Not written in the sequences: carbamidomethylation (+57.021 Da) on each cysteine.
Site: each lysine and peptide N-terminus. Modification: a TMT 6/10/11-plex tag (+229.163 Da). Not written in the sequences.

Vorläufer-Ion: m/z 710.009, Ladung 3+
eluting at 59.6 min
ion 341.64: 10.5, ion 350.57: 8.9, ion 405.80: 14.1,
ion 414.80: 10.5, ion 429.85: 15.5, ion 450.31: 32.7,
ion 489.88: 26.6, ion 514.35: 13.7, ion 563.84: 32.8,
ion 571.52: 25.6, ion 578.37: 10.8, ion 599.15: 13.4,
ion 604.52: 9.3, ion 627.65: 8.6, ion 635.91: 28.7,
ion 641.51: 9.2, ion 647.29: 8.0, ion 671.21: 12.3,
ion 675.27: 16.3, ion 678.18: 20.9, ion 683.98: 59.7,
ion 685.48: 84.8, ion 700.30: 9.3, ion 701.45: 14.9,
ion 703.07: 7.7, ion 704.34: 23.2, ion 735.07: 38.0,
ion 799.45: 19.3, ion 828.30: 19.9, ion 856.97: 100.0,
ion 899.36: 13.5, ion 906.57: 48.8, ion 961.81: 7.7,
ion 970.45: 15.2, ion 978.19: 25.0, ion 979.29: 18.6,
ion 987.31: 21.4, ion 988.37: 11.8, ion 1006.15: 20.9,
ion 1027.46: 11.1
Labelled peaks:
489.88 → y(8)++
571.52 → y(9)++ +Y
635.91 → y(10)++ +E
671.21 → y(11)++ +A
987.31 → b(7)
514.35 → y(4)-H2O
970.45 → b(7)-NH3
704.34 → parent-H2O+++
988.37 → b(7) isotope
Best hit: LGCINAEYPDSFGHYR (highly likely, 90%)
Chemical formula: C92[13C]4H139N24[15N]O28S
Protein: Alpha-1,6-mannosyl-glycoprotein 2-beta-N-acetylglucosaminyltransferase (Mgat2, Q921V5)
Protein's organism: Mus musculus
Measured neutral mass: 2127.005 Da

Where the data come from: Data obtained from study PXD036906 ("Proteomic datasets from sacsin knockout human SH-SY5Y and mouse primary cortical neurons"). The origin of the sample is Mus musculus. Digested with trypsin. Spectra were acquired by CID fragmentation. Fragment tolerance: 0.5 m/z.